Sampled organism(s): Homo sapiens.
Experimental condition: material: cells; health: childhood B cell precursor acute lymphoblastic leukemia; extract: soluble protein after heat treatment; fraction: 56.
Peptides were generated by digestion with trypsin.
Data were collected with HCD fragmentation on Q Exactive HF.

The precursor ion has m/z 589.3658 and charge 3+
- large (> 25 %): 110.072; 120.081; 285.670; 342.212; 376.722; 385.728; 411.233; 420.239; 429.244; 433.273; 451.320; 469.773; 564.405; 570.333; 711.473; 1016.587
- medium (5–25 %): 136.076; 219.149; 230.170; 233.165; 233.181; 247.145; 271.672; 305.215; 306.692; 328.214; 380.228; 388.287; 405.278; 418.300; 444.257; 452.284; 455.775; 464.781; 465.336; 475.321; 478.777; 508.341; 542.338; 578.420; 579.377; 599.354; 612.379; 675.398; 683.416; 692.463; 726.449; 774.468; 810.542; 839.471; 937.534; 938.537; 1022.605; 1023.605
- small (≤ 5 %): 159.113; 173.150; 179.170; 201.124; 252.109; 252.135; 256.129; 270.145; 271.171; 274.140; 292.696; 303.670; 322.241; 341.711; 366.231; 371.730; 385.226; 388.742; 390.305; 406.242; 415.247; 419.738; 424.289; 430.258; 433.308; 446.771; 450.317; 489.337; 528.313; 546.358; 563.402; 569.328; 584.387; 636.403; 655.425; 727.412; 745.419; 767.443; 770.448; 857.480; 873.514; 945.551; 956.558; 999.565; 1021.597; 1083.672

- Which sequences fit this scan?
  - [TMTpro]-QHLSSVVFIK[TMTpro]	high, 99%

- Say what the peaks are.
  451.320 -> y1 | 564.405 -> y2 | 711.473 -> y3 | 810.542 -> y4 | 1083.672 -> y7 | 542.338 -> y7^2 | 433.273 -> b1 | 570.333 -> b2 | 285.670 -> b2^2 | 683.416 -> b3 | 342.212 -> b3^2 | 770.448 -> b4 | 385.728 -> b4^2 | 857.480 -> b5 | 429.244 -> b5^2 | 478.777 -> b6^2 | 528.313 -> b7^2 | 433.308 -> y1-H2O | 376.722 -> b4-H2O^2 | 839.471 -> b5-H2O | 420.239 -> b5-H2O^2 | 938.537 -> b6-H2O | 469.773 -> b6-H2O^2 | 405.278 -> a1 | 655.425 -> a3 | 201.124 -> LS internal | 219.149 -> VF-CO internal | 247.145 -> VF internal | 256.129 -> SSV-H2O internal | 274.140 -> SSV internal | 110.072 -> imm. H | 120.081 -> imm. F | 305.215 -> cleaved tag

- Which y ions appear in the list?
  y1, y2, y3, y4 and y7.

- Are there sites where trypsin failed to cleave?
  None present.

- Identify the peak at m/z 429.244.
  m/z 429.244 is b5^2: the first 5 residues (QHLSS), charge 2+.

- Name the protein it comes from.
  Eukaryotic translation elongation factor 1 epsilon-1 (EEF1E1, O43324), residues 157 to 166.